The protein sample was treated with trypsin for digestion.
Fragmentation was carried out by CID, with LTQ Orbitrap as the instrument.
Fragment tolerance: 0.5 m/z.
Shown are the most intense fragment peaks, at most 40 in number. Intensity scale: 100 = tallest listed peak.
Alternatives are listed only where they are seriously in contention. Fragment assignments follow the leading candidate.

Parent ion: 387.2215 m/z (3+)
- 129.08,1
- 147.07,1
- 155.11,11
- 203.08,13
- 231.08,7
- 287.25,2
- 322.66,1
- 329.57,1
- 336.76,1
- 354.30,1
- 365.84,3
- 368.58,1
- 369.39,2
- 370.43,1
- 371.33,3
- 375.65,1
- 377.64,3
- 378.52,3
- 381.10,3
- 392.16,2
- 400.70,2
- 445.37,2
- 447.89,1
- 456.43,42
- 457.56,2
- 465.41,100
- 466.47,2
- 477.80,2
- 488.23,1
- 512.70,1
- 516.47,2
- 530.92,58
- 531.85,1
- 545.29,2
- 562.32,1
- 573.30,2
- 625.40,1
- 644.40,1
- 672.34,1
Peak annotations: 573.30 = y6 | 287.25 = y6^2 | 400.70 = y8^2 +QV | 465.41 = y9^2 +E | 530.92 = y10^2 +M | 231.08 = b2 +VM | 371.33 = y3-NH3 | 456.43 = y9-H2O^2 | 377.64 = b8-H2O^2 | 203.08 = a2
Interpretation: VMEQVGAGIKK, 0.99
Modified residues: none
Chemical formula: C50H90N14O15S
Monoisotopic mass: 1158.6431 Da
Mass error: -0.4 ppm
Share of listed intensity explained: 81%
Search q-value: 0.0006